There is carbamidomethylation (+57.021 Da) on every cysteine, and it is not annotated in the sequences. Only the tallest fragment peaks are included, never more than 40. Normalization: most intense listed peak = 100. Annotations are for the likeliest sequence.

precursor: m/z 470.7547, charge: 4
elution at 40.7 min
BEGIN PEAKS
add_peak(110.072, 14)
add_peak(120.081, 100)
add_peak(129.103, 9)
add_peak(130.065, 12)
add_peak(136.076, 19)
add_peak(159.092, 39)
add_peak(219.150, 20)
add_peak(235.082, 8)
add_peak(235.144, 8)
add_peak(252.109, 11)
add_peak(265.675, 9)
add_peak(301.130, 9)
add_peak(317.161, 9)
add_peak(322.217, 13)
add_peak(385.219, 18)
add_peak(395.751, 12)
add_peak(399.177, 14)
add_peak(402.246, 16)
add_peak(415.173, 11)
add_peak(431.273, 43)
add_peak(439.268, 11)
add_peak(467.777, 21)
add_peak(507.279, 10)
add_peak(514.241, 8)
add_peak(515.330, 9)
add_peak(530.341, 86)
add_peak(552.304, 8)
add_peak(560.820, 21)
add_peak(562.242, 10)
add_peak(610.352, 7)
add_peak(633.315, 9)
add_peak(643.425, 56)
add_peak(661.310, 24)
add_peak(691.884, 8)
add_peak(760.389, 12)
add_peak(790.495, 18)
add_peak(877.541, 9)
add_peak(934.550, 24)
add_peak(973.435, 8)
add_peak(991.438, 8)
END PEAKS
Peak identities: 431.273 y3 | 530.341 y4 | 265.675 y4^2 | 643.425 y5 | 322.217 y5^2 | 790.495 y6 | 395.751 y6^2 | 439.268 y7^2 | 934.550 y8 | 467.777 y8^2 | 560.820 y9^2 | 610.352 y10^2 | 691.884 y11^2 | 507.279 y12^3 | 661.310 b5 | 129.103 y1-H2O | 552.304 y9-NH3^2 | 219.150 a2 | 633.315 a5 | 252.109 internal NH | 301.130 internal HY | 399.177 internal FNH | 415.173 internal NHY | 514.241 internal NHYV | 562.242 internal FNHY | 110.072 imm. H | 120.081 imm. F | 136.076 imm. Y | 159.092 imm. W
Call: VFNHYVWGSFLVQRK
Confidence: very high, 99%
Could also be: none
Formula: C91H130N24O20 | Theoretical neutral mass: 1878.9893 Da | Share of listed intensity explained: 85% | Cleavages seen: 10 of 14 | Order taken from the database: V1-N3, Q13-K15

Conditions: Which fragmentation method? HCD. These are synthetic peptides, not a digest.